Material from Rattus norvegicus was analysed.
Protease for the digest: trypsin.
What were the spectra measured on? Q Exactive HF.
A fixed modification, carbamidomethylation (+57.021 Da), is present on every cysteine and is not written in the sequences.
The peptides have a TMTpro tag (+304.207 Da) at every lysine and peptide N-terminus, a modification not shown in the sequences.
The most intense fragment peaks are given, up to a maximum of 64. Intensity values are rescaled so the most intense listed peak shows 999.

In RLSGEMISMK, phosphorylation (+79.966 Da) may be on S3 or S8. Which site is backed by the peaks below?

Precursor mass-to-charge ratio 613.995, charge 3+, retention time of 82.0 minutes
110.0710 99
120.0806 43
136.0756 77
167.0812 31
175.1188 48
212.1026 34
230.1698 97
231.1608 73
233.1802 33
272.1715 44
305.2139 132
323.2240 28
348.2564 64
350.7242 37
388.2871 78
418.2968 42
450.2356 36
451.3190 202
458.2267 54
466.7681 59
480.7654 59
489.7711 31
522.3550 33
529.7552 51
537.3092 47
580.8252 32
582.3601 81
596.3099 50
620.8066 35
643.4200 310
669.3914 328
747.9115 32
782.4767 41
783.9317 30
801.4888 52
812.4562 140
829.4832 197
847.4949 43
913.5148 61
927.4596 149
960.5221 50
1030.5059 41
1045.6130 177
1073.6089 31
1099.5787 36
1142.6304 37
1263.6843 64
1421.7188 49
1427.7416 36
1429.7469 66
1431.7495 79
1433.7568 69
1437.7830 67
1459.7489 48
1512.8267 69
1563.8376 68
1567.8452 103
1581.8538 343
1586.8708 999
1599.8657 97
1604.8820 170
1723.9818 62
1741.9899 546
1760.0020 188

The site turns out to be S3: RLS[+79.9663]GEMISMK. Modification at S3 explains y3 at 669.3914, y5 at 913.5148 and b5 at 927.4596; modification at S8 does not.

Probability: 99%
Ion assignments:
b1++: 231.1608
tag ion: 305.2139
b4-H3PO4++: 350.7242
y1: 451.3190
b6-H3PO4++: 480.7654
b6++: 529.7552
b7-H3PO4++: 537.3092
b8-H3PO4++: 580.8252
y2: 582.3601
b8-H2O++: 620.8066
b3-H3PO4: 643.4200
y3: 669.3914
y4: 782.4767
b5-H3PO4: 829.4832
y5: 913.5148
b5: 927.4596
b6-H3PO4: 960.5221
b7-H3PO4: 1073.6089
y7: 1099.5787